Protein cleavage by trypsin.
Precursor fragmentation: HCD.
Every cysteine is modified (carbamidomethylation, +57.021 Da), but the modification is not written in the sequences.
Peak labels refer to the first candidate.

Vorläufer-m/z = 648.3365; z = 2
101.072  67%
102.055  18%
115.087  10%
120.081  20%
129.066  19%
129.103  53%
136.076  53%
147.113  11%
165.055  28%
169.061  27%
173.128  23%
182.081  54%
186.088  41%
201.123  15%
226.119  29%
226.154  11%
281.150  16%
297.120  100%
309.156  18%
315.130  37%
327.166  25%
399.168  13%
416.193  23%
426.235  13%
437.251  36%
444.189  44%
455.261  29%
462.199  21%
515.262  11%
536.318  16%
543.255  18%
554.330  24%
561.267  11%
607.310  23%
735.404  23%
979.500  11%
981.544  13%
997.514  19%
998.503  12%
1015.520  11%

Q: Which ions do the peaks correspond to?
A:
- 101.072: immonium Q
- 102.055: a1
- 120.081: immonium F
- 136.076: immonium Y
- 169.061: b2-H2O
- 173.128: TV-CO internal
- 182.081: y1
- 186.088: GQ internal
- 201.123: TV internal
- 226.119: PQ internal
- 226.154: KP internal
- 281.150: y2
- 297.120: b3-H2O
- 309.156: PQT-H2O internal
- 315.130: b3
- 327.166: PQT internal
- 426.235: PQTV internal
- 444.189: b4-H2O
- 455.261: KPQT internal
- 462.199: b4
- 543.255: b5-H2O
- 561.267: b5
- 607.310: y5
- 735.404: y6
- 981.544: y8
- 997.514: b9-H2O
- 998.503: b9-NH3
- 1015.520: b9

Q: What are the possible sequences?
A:
  EGQFVKPQTVY, probability 0.99

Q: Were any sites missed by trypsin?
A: None present.